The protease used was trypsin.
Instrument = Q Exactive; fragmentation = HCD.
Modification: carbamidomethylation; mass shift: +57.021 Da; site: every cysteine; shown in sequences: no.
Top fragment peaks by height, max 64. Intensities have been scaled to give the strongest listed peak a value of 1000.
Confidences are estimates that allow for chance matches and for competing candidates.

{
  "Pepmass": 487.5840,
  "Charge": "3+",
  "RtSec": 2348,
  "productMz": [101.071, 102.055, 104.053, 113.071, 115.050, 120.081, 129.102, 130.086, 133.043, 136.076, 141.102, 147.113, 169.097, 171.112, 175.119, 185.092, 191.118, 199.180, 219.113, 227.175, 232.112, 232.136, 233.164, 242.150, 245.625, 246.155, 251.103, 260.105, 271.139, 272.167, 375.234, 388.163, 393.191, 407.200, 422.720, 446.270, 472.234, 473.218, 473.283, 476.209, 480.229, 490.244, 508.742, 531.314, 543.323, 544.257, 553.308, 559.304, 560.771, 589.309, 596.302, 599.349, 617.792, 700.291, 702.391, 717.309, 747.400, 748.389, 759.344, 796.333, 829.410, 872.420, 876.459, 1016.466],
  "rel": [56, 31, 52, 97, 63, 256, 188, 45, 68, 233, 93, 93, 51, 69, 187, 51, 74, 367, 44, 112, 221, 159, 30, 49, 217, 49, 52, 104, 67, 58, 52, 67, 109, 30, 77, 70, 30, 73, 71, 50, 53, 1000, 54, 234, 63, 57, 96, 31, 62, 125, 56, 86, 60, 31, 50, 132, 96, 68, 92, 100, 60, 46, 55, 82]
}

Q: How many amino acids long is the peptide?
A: The peptide has 11 residues.

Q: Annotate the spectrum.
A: 175.119 -> y1 +R; 393.191 -> y3 +SM; 490.244 -> y4 +P; 245.625 -> y4²⁺; 589.309 -> y5 +V; 702.391 -> y6 +I; 260.105 -> b2 +CV; 388.163 -> b3 +Q; 759.344 -> b5 +K[GG]E; 872.420 -> b6 +I; 472.234 -> y4-H2O; 473.218 -> y4-NH3; 133.043 -> a1; 232.112 -> a2; 101.071 -> imm Q; 102.055 -> imm E; 104.053 -> imm M

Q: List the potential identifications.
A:
  CVQK[GG]EIVPSMR (0.99)